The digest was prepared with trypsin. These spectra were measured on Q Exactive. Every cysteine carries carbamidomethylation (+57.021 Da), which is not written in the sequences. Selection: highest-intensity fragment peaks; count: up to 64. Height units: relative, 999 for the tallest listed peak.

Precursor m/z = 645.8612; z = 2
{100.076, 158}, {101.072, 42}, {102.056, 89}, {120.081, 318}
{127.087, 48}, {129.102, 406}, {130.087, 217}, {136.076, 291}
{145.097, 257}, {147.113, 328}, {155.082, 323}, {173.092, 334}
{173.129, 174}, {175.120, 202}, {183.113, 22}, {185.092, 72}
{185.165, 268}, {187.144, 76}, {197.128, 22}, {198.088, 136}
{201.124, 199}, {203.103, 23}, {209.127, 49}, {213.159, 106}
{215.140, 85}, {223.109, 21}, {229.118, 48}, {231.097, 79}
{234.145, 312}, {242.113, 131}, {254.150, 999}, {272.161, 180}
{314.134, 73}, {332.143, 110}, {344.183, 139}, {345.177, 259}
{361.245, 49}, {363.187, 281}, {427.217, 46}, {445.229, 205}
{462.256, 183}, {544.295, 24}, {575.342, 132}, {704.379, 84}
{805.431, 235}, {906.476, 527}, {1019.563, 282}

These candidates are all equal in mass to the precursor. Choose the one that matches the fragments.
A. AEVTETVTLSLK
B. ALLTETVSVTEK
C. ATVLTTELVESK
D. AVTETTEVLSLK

Chosen: C (ATVLTTELVESK). b and y ion matches: 1 for A, 1 for B, 11 for C and 3 for D.

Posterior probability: 99%
Ions assigned: 102.056 [imm E] | 129.102 [y1-18] | 130.087 [y1-17] | 145.097 [a2] | 147.113 [y1] | 155.082 [b2-18] | 173.092 [b2] | 173.129 [int. TV-28] | 183.113 [int. TV-18] | 185.092 [int. TT-18] | 185.165 [int. VL-28] | 187.144 [int. LT-28] | 197.128 [int. LT-18] | 201.124 [int. TV] | 203.103 [int. TT] | 213.159 [int. VL] | 215.140 [int. LT] | 229.118 [int. VE] | 231.097 [int. TE] | 234.145 [y2] | 254.150 [b3-18] | 272.161 [b3] | 314.134 [int. TTE-18] | 332.143 [int. TTE] | 344.183 [y6-17^2] | 345.177 [y3-18] | 363.187 [y3] | 445.229 [y4-17] | 462.256 [y4] | 575.342 [y5] | 704.379 [y6] | 805.431 [y7] | 906.476 [y8] | 1019.563 [y9]